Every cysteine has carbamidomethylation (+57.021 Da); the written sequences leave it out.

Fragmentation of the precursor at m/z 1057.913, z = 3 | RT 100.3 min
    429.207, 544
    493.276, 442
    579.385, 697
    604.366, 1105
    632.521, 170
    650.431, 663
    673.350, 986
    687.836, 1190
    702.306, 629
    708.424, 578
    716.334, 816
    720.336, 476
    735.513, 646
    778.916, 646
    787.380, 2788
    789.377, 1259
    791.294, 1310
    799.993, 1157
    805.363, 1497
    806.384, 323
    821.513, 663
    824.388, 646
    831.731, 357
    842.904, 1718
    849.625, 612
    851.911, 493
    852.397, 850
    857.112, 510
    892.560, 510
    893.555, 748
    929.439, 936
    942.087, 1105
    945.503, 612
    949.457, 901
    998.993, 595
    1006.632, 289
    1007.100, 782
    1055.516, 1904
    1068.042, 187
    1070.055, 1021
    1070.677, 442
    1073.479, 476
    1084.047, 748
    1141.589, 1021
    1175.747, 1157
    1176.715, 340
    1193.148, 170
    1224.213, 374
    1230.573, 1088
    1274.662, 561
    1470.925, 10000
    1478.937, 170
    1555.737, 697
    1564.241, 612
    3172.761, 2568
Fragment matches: 708.42 is y6 | 821.51 is y7 | 892.56 is y8 | 1175.75 is y11 | 1470.93 is y14 | 799.99 is y15^2 | 429.21 is b7^2 | 1073.48 is b9 | 787.38 is b14^2 | 949.46 is b17^2 | 998.99 is b18^2 | 1084.05 is b20^2 | 1555.74 is b14-18 | 842.90 is b15-17^2 | 579.39 is internal PVVGLL
Possible identities:
1. TYLHNDIESSLVNSQPVVGLLALYTLALK, 90%
Modifications: none; Calculated mass: 3170.7227 Da; Explained intensity: 43%; Bonds covered: 10 of 28; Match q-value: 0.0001; Protein: Transcobalamin II (LOC115200189, A0A673ZT53); Observed mass: 3170.717 Da; Residues whose order the peaks leave open: T1-I7, E8-S9, S10-S14, P16-V17, G19-L20, Y24-K29

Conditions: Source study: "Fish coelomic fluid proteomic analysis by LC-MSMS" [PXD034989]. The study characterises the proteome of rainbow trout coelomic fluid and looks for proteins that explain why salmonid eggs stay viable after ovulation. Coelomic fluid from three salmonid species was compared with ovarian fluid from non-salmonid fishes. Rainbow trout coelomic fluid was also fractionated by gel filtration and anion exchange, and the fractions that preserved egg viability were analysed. Proteolysis: trypsin. The measurements were made on timsTOF Pro.